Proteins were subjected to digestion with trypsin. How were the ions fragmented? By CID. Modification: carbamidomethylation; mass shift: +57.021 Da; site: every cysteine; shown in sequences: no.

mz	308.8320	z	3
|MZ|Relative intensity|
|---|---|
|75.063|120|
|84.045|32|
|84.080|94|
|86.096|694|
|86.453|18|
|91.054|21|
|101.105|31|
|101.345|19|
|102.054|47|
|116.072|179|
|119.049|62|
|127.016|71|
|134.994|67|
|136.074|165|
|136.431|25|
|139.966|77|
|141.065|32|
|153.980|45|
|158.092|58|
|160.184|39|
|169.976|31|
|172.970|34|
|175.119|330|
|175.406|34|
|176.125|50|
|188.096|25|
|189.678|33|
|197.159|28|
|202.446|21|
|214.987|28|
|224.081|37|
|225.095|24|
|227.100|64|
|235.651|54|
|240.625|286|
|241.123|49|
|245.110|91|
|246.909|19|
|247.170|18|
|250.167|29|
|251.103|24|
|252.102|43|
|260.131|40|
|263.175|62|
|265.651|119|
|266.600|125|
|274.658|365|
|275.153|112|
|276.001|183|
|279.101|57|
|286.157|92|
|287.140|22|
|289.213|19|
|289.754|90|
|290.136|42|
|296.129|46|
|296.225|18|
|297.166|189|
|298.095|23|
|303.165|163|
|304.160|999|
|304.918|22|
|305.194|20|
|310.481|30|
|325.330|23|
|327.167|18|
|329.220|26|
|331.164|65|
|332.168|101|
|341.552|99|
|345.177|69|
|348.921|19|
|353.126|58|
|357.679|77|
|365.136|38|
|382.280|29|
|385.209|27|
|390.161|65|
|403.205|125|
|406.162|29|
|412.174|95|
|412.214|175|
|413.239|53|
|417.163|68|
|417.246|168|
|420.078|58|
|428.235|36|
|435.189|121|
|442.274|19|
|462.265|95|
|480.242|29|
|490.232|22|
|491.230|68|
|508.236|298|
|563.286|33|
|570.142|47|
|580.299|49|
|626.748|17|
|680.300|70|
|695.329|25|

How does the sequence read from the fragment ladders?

From precursor m/z 308.8320 and charge 3+, the neutral mass comes to 923.474 Da.

y ions read from the C-terminal end; the starting point is water plus a proton (19.018):
y1 175.119: +156.101 = R
y2 304.160: +129.041 = E
y3 417.246: +113.086 = L/I
y4 580.299: +163.053 = Y
y5 695.329: +115.030 = D
Going from the last y ion to the whole peptide (MH+): 229.15 = a gap that may be K + T (this step gives no order)

b-ion series, N-terminus onward, starting at 1.007 (a proton):
b ion 345.177: +344.170 = an unassigned stretch
b ion 508.236: +163.059 = Y
From the end of the b ladder to the whole peptide (MH+, less water): 398.23 = an unassigned stretch

So far the sequence reads {229.15}DYLER, with masses in place of the unread parts. Mass does not tell L from I, so L stands for either.

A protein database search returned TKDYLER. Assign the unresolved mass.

TK weighs 229.143, for the gap of 229.15.
Calculated mass 923.471 Da; observed 923.474 Da.

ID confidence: secure
Peaks accounted for:
| m/z | ion |
|---|---|
| 84.045 | imm(E-H2O) |
| 84.080 | imm(K-NH3) |
| 86.096 | imm(L/I) |
| 102.054 | imm(E) |
| 136.074 | imm(Y) |
| 158.092 | y1-NH3+ |
| 175.119 | y1+ |
| 287.140 | y2-NH3+ |
| 304.160 | y2+ |
| 327.167 | b3-H2O+ |
| 345.177 | b3+ |
| 403.205 | y6-H2O++ |
| 412.214 | y6++ |
| 417.246 | y3+ |
| 480.242 | a4+ |
| 490.232 | b4-H2O+ |
| 508.236 | b4+ |
| 563.286 | y4-NH3+ |
| 580.299 | y4+ |
| 695.329 | y5+ |